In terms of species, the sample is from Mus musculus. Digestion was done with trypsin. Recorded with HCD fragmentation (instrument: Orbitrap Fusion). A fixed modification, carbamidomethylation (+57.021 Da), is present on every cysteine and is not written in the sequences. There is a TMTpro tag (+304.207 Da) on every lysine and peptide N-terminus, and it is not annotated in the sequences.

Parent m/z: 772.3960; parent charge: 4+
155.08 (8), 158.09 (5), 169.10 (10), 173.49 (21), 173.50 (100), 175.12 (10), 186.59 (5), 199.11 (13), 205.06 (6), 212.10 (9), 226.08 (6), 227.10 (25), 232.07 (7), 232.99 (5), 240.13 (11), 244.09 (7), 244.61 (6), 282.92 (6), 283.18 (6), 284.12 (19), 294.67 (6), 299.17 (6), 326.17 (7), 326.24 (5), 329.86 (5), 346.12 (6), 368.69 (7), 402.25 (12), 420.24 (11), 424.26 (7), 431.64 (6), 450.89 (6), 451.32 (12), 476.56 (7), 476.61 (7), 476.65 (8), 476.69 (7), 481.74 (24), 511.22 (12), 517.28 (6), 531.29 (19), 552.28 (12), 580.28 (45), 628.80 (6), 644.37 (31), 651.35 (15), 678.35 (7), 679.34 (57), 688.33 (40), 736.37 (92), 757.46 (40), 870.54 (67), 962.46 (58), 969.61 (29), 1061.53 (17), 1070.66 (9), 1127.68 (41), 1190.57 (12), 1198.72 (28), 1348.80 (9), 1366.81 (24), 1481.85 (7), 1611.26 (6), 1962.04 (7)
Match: DCVGPEVENACANPAAGTVILLENLR
Confidence: 0.99
Modified residues: only the fixed ones | Chemical formula: C124[13C]7H217N35[15N]2O44S2 | Precursor mass error: +1.7 ppm | Explained intensity: 69% | Bonds covered: 18 of 25 | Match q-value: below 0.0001 | Protein: Phosphoglycerate kinase 1 (Pgk1, P09411) | Protein positions: 98-123 | Species: Mus musculus | Neutral mass: 3085.555 Da | Residues the ladder does not order: P5-E6, N9-N13, P14-A15, N24-L25
Assignments: 736.37 b4; 870.54 y7; 962.46 b6; 679.34 b3; 580.28 b2; 1127.68 y10; 757.46 y6; 644.37 y5; 969.61 y8; 1198.72 y11; 227.10 int(PE); 1366.81 y13; 531.29 y4; 284.12 int(GPE); 1061.53 b7; 651.35 a3; 199.11 int(PE-CO); 1190.57 b8; 402.25 y3; 552.28 a2; 240.13 int(PAA); 420.24 b1; 175.12 y1; 169.10 int(PA); 1348.80 y13-H2O; 212.10 int(NP); 1070.66 y9; 155.08 int(GP); 326.17 int(PEV); 244.09 int(EN); 232.07 int(AC); 346.12 int(NAC); 226.08 int(EN-H2O); 158.09 y1-NH3; 326.24 int(VIL)